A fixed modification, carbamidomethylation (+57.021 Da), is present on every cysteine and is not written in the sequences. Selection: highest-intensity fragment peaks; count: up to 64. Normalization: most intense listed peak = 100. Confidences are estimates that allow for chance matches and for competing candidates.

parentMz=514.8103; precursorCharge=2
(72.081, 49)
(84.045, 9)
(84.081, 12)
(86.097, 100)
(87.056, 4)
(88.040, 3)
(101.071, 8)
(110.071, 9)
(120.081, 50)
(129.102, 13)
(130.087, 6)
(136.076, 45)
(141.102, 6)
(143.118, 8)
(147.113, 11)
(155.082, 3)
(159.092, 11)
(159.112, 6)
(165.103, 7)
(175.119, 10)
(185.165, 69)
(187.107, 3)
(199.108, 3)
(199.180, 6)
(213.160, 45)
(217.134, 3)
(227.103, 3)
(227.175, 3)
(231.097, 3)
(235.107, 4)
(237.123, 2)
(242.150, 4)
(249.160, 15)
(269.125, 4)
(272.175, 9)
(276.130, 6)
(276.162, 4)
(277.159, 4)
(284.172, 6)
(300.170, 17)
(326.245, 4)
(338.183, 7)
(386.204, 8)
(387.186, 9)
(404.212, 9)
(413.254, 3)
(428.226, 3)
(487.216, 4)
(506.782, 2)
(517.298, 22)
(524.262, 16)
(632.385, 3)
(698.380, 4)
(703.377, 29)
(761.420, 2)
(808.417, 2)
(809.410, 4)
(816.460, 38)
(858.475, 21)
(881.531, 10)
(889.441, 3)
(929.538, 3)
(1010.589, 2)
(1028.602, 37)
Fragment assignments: y1 (147.113) | y3 (404.212) | y4 (517.298) | y5 (703.377) | y6 (816.460) | y7 (929.538) | b2 (213.160) | b3 (326.245) | y1-H2O (129.102) | y1-NH3 (130.087) | y3-H2O (386.204) | y3-NH3 (387.186) | a2 (185.165) | internal LL-CO (199.180) | internal LL (227.175) | internal IQ (242.150) | internal LW-CO (272.175) | internal LW (300.170) | internal LLW (413.254) | internal WIQ (428.226) | Imm-V (72.081) | Imm-E-H2O (84.045) | Imm-K-NH3 (84.081) | Imm-L/I (86.097) | Imm-Q (101.071) | Imm-W (159.092)
Match: VLLWIQEK
Probability correct: 99%
PTMs: none
Calculated mass: 1027.6066 Da
Mass error: -0.6 ppm
Matched intensity: 61%
Bond coverage: 6 of 7
From protein: Opine dehydrogenase domain-containing protein (NEMVEDRAFT_v1g179381, A7RLH1)
Protein's organism: Nematostella vectensis

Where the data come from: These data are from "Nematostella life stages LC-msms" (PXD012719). The origin of the sample is Nematostella vectensis. The digestion used trypsin. Data were collected on Q Exactive. Peaks come from MaxQuant's processed lists, in which most multiply charged fragments are given as 1+.